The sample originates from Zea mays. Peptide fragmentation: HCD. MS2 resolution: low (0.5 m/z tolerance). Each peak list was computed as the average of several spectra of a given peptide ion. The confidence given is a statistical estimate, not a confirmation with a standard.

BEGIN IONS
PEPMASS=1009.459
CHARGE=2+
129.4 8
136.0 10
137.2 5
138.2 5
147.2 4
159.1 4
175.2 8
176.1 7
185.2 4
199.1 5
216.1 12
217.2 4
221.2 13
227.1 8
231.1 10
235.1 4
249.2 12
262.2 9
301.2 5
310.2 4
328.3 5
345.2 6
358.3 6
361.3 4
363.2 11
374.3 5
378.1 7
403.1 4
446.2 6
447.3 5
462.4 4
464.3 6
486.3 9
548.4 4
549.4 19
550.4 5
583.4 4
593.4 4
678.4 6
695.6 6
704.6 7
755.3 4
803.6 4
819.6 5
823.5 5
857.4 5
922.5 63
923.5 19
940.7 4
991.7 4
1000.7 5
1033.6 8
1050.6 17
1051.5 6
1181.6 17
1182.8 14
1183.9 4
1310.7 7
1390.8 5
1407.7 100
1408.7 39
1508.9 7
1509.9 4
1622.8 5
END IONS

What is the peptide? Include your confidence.
FTFNTPEMQPFESTWR [99%]

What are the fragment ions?
159.1 = imm(W), 175.2 = y1, 221.2 = a2, 231.1 = b2-H2O, 249.2 = b2, 361.3 = y2, 378.1 = b3-H2O, 462.4 = y3, 549.4 = y4, 550.4 = y4 isotope, 583.4 = a5, 593.4 = b5-H2O, 678.4 = y5, 704.6 = y11++, 819.6 = b7-H2O, 922.5 = y7, 923.5 = y7 isotope, 1000.7 = prec-H2O++, 1033.6 = y8-NH3, 1050.6 = y8, 1051.5 = y8 isotope, 1181.6 = y9, 1182.8 = y9 isotope, 1310.7 = y10, 1407.7 = y11, 1408.7 = y11 isotope, 1508.9 = y12, 1509.9 = y12 isotope, 1622.8 = y13